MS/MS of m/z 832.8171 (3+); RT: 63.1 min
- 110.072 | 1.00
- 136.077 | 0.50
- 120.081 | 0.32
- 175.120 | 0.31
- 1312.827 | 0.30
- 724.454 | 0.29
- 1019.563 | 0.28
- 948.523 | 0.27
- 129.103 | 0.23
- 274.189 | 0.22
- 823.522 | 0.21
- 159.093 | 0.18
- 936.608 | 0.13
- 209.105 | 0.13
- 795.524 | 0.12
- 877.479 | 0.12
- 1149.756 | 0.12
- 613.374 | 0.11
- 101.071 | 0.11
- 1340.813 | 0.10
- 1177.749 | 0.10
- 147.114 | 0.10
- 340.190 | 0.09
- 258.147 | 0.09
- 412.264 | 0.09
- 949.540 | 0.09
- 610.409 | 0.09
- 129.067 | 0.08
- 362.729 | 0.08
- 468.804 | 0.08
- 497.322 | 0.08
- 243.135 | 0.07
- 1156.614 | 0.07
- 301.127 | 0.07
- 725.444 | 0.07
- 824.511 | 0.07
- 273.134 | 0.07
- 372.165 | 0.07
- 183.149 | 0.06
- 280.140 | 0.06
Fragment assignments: 101.07 int GA-CO, 110.07 immonium H, 129.07 int GA, 136.08 immonium Y, 175.12 y1, 209.11 int HA, 243.14 int LE, 274.19 y2, 280.14 int HAA, 340.19 int PLE, 362.73 b6++, 412.26 b7++, 468.80 b8++, 497.32 b4, 610.41 b5, 613.37 y5, 724.45 b6, 795.52 a7, 823.52 b7, 877.48 y7, 936.61 b8, 948.52 y8, 1019.56 y9, 1149.76 a11, 1156.61 y10, 1177.75 b11, 1312.83 a12, 1340.81 b12
Suggested sequence: RNILLNVLLGAYHAAYTPLEVR
P(correct): 0.99
Chemical formula: C115H186N32O30; Mass error: +11.3 ppm; Bonds covered: 13 of 21; Observed mass: 2495.429 Da; Order not fixed by the main ion series: R1-L4, L9-A11, Y16-T17, P18-E20

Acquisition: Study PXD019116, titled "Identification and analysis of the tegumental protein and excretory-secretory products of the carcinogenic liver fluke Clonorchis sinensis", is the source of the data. The study covers Rattus norvegicus and Clonorchis sinensis. Recorded for this sample: time: adult stage. Enzymatic digestion was performed using trypsin. Tandem mass spectra were obtained on LTQ Orbitrap Elite.